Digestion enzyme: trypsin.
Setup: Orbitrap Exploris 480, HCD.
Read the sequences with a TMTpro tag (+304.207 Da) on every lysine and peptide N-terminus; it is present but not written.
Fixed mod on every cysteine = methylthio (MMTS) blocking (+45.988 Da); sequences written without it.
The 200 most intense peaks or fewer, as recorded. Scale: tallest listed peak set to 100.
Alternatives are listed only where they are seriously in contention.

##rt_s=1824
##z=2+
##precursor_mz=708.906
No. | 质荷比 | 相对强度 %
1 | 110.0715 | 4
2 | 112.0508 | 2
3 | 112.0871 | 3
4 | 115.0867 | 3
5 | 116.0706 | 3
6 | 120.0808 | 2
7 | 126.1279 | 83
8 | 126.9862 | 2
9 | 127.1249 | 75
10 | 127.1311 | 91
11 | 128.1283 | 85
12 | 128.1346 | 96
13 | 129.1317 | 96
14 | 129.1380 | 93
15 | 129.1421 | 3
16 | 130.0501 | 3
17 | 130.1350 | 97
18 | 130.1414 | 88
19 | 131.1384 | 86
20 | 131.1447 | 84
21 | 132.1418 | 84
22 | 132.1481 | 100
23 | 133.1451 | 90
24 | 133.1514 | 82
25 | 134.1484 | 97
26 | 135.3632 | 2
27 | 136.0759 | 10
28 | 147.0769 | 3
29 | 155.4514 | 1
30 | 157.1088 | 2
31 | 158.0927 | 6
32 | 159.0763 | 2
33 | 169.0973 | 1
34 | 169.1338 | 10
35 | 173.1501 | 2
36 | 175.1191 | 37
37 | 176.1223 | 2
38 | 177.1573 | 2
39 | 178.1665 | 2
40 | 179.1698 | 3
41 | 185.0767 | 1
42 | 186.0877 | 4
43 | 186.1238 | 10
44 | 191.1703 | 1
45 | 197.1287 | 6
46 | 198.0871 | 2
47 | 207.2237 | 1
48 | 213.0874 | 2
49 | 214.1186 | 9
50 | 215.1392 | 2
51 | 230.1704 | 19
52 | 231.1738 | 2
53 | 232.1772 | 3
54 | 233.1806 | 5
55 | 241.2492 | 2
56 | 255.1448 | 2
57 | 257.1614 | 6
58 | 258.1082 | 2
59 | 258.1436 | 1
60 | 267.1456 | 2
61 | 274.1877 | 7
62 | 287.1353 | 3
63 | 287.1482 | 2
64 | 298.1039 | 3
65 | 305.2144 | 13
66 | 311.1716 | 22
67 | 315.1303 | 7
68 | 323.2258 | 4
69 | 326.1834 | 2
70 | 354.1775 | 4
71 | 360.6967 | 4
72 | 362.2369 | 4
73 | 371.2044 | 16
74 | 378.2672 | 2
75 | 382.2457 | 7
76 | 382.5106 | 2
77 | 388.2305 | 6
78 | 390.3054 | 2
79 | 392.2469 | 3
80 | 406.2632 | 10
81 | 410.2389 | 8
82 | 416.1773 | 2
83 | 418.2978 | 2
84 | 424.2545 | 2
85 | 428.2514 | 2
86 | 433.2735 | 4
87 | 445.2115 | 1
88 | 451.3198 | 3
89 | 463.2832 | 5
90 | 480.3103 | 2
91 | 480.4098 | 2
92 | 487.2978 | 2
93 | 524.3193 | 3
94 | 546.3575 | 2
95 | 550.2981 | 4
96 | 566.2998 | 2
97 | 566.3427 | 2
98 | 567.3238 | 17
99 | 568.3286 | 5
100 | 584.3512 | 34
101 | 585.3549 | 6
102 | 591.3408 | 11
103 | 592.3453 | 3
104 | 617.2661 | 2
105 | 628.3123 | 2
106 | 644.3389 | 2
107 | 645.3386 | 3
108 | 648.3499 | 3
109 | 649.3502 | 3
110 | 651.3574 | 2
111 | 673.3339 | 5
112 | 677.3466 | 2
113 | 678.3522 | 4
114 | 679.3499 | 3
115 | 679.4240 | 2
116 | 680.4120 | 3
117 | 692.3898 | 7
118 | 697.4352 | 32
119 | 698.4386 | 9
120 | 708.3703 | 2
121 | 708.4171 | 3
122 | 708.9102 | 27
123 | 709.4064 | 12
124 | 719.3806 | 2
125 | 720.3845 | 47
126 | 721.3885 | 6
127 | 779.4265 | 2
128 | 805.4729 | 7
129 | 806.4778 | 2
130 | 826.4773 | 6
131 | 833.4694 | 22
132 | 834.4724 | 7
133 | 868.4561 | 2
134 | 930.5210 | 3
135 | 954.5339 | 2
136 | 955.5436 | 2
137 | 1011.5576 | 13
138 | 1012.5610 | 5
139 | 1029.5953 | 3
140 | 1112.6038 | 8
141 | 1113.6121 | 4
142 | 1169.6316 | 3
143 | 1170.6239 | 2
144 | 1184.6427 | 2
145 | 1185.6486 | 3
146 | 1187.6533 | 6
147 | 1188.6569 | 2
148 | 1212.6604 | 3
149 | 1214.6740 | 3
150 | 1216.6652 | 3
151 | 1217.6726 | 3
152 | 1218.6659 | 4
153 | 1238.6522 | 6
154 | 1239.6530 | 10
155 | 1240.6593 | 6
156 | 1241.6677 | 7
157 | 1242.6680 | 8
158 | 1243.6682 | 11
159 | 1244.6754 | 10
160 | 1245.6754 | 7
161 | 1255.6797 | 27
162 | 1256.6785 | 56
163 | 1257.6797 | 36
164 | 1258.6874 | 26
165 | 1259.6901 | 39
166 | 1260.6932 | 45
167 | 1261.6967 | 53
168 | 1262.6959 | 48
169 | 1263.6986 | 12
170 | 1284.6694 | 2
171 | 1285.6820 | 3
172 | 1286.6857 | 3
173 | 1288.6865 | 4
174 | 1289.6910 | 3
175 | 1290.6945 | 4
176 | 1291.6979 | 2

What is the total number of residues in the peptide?
10 residues in total.

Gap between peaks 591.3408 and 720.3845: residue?
The match is glutamate (E): gap 129.0437, residue mass 129.0426.

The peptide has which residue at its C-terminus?
Arginine [R].

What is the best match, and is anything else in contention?
TGQEIPVNVR
Probability correct: 99%

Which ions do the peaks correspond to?
132.1481 -> tag reporter, 130.1350 -> tag reporter, 134.1484 -> tag reporter, 128.1346 -> tag reporter, 129.1317 -> tag reporter, 129.1380 -> tag reporter, 127.1311 -> tag reporter, 133.1451 -> tag reporter, 130.1414 -> tag reporter, 131.1384 -> tag reporter, 128.1283 -> tag reporter, 132.1418 -> tag reporter, 131.1447 -> tag reporter, 126.1279 -> tag reporter, 133.1514 -> tag reporter, 127.1249 -> tag reporter, 720.3845 -> b4, 175.1191 -> y1, 584.3512 -> y5, 697.4352 -> y6, 708.9102 -> precursor(2+), 311.1716 -> int PVN, 833.4694 -> b5, 567.3238 -> y5-NH3, 371.2044 -> y3-NH3, 1011.5576 -> y9, 305.2144 -> intact tag, 709.4064 -> precursor(2+) 13C, 591.3408 -> b3, 406.2632 -> b1, 698.4386 -> y6 13C, 410.2389 -> int PVNV, 805.4729 -> a5, 274.1877 -> y2, 315.1303 -> int GQE, 692.3898 -> a4, 834.4724 -> b5 13C, 585.3549 -> y5 13C, 388.2305 -> y3, 257.1614 -> y2-NH3, 721.3885 -> b4 13C, 826.4773 -> y7, 158.0927 -> y1-NH3, 1012.5610 -> y9 13C, 568.3286 -> y5-NH3 13C, 463.2832 -> b2, 112.0871 -> R-NH3 immonium, 129.1421 -> tag reporter, 592.3453 -> b3 13C, 1029.5953 -> b7, 930.5210 -> b6, 680.4120 -> y6-NH3, 955.5436 -> y8 13C, 954.5339 -> y8, 487.2978 -> y4, 806.4778 -> a5 13C, 157.1088 -> y1-H2O, 424.2545 -> int IPVN, 378.2672 -> a1, 176.1223 -> y1 13C